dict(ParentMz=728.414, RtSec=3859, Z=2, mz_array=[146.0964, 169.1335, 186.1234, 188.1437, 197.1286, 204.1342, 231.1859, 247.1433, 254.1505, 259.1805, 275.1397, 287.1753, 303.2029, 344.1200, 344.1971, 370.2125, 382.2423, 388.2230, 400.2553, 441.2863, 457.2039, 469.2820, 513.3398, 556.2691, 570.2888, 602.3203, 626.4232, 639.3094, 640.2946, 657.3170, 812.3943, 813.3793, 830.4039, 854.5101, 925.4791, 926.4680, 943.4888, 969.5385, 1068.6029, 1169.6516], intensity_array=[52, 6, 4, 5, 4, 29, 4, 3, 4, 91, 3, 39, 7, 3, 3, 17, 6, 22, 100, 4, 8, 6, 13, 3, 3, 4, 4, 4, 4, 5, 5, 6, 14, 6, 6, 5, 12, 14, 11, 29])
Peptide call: [Delta:H(2)C(2)]-IFTVDNNLLPVGK
Confidence in the match: 75%
Neutral mass: 1454.813 Da
Matched peaks:
204.1342 y2 +GK
303.2029 y3 +V
400.2553 y4 +P
513.3398 y5 +L
626.4232 y6 +L
854.5101 y8 +NN
969.5385 y9 +D
1068.6029 y10 +V
1169.6516 y11 +T
287.1753 b2 +[Delta:H(2)C(2)]-IF
388.2230 b3 +T
602.3203 b5 +VD
830.4039 b7 +NN
943.4888 b8 +L
186.1234 y2-H2O
382.2423 y4-H2O
370.2125 b3-H2O
469.2820 b4-H2O
812.3943 b7-H2O
813.3793 b7-NH3
925.4791 b8-H2O
926.4680 b8-NH3
259.1805 a2
169.1335 internal PV-CO
197.1286 internal PV
254.1505 internal PVG
344.1200 internal DNN
457.2039 internal DNNL

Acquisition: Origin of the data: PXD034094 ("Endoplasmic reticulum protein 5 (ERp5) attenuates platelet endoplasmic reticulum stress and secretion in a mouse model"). The biological source of the sample is Mus musculus. Conditions of this sample: genotype: wild type; material: platelet releasate; treatment: thrombin 0.5 U/ml; time: 5 min; sex: male. Digestion was done with trypsin. MS2 spectra: HCD, acquired on Q Exactive HF.